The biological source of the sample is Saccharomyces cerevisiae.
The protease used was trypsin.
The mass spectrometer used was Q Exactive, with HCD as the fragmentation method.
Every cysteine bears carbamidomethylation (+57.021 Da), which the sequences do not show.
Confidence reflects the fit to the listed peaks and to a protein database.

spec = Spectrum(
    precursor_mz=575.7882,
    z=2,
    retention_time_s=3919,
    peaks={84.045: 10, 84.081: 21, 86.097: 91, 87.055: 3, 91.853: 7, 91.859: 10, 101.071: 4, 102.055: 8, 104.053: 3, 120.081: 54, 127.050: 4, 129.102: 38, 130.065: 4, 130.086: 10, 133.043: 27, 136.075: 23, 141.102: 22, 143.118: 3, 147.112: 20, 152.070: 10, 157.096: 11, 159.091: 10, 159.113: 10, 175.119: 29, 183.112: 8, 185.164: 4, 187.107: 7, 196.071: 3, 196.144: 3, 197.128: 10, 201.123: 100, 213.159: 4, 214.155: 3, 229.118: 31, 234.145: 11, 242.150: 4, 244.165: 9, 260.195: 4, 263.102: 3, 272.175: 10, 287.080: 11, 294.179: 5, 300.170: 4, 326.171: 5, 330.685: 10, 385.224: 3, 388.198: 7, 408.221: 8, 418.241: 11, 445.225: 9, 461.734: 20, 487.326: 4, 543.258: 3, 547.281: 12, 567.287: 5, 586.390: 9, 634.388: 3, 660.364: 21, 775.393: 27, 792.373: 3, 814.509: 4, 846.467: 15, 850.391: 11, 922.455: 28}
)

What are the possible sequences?
DLFDLEKDR (0.99)

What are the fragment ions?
[(175.119, "y1"), (418.241, "y3"), (547.281, "y4"), (660.364, "y5"), (330.685, "y5(2+)"), (775.393, "y6"), (388.198, "y6(2+)"), (922.455, "y7"), (461.734, "y7(2+)"), (229.118, "b2"), (201.123, "a2"), (263.102, "int(FD)"), (84.045, "Imm-E-18"), (84.081, "Imm-K-17"), (86.097, "Imm-L/I"), (102.055, "Imm-E"), (120.081, "Imm-F")]